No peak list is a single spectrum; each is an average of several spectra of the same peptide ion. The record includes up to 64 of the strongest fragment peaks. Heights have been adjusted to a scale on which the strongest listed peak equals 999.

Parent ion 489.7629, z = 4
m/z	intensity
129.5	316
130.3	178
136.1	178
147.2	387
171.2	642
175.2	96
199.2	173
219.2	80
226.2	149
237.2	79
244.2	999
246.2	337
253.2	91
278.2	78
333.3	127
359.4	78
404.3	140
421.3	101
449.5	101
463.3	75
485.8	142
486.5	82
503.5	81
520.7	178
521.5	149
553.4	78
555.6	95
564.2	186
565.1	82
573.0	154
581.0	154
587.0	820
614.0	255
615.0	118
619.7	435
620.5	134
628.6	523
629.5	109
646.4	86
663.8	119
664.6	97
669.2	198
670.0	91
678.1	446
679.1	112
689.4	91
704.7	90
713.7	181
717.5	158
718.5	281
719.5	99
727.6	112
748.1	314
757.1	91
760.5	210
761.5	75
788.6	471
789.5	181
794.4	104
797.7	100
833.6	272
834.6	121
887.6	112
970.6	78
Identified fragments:
147.2	y1 +K
246.2	y2 +V
333.3	y3 +S
404.3	y4 +A
503.5	y5 +V
718.5	y7 +SQ
833.6	y8 +D
970.6	y9 +H
521.5	y10^2 +A
587.0	y16^3
199.2	b2 +VV
463.3	b4 +TY
663.8	b12^2
727.6	b13^2 +Q
171.2	a2
887.6	a8
619.7	b11^2 or y17^3
136.1	immonium Y
719.5	y7+i
834.6	y8+i
Rank 1: VVTYRPQAAHDSQVASVK
Certainty: almost certain
Modified residues: none | Chemical formula: C85H138N26O27

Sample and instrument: Source organism: Zea mays. Dissociation method: HCD. Expect fragment mass errors of up to 0.5 m/z.